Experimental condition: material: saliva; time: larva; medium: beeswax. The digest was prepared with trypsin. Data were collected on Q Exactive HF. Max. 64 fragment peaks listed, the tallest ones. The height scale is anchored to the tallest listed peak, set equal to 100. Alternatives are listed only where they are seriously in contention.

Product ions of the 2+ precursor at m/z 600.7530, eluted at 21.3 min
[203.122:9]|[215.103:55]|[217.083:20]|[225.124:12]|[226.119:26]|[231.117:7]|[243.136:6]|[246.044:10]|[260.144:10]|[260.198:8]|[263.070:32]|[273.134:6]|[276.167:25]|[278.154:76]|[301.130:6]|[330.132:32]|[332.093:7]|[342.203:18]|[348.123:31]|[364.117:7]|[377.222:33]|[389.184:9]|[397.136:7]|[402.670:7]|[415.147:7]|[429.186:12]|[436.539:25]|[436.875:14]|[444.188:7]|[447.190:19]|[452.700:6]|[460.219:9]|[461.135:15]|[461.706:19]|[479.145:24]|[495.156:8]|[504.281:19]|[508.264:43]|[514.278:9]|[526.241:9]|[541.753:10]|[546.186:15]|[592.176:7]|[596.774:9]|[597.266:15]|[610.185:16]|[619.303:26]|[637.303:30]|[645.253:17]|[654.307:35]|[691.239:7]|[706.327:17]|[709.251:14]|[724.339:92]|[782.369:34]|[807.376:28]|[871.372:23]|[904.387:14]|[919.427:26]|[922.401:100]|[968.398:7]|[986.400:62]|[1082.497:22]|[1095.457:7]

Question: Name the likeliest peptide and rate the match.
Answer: {"DVDM(+15.99)SEMVMK": "99%"}

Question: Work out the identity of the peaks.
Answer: {"922.401": "y8-CH4SO", "724.339": "y6", "278.154": "y2", "986.400": "y8", "215.103": "b2", "508.264": "y4", "377.222": "y3", "330.132": "b3", "348.123": "int. SEM", "637.303": "y5", "807.376": "y7-CH4SO", "619.303": "y5-H2O", "479.145": "int. DM(+15.99)SE", "871.372": "y7", "447.190": "int. SEMV", "706.327": "y6-H2O", "546.186": "b5-H2O", "260.144": "y2-H2O", "495.156": "int. M(+15.99)SEM", "364.117": "int. M(+15.99)SE", "968.398": "y8-H2O"}

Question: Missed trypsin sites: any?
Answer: No missed cleavages.